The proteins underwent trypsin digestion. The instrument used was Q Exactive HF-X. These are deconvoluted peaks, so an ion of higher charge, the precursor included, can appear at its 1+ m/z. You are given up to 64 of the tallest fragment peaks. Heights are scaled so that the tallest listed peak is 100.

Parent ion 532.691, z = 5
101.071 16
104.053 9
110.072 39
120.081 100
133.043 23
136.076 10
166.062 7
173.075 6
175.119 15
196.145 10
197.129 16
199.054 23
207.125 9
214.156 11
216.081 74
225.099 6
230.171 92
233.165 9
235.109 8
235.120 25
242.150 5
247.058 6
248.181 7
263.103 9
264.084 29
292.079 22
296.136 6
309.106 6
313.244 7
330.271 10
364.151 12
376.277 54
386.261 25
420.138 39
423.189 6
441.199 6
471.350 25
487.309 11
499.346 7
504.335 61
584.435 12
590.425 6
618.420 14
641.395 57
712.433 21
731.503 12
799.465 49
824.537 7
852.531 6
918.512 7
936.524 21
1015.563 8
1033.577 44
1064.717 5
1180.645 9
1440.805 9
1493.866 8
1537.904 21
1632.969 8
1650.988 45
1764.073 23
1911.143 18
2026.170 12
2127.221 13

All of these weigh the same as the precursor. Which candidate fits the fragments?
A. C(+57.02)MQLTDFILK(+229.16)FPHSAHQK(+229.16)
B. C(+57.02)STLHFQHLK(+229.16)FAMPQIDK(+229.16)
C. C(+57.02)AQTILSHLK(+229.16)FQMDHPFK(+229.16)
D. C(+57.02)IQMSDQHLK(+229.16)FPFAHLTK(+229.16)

A = C(+57.02)MQLTDFILK(+229.16)FPHSAHQK(+229.16). Per candidate, the matched b and y ions number 16 for A, 1 for B, 1 for C and 2 for D.

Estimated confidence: 99%
Fragment annotation: y1 at 376.277, y2 at 504.335, y3 at 641.395, y4 at 712.433, y5 at 799.465, y6 at 936.524, y7 at 1033.577, y8 at 1180.645, y9 at 1537.904, y10 at 1650.988, y11 at 1764.073, y12 at 1911.143, y13 at 2026.170, y14 at 2127.221, b2 at 292.079, b3 at 420.138, y2-17 at 487.309, y6-18 at 918.512, y7-18 at 1015.563, y10-18 at 1632.969, a1 at 133.043, a2 at 264.084, int. PH-28 at 207.125, int. QL-28 at 214.156, int. HS at 225.099, int. DF-28 at 235.109, int. PH at 235.120, int. QL at 242.150, int. DF at 263.103, int. HSA at 296.136, int. TDF at 364.151, int. LK(+229.16) at 471.350, int. ILK(+229.16) at 584.435, int. LK(+229.16)F at 618.420, int. FILK(+229.16) at 731.503, Q immonium at 101.071, M immonium at 104.053, H immonium at 110.072, F immonium at 120.081, cleaved tag at 230.171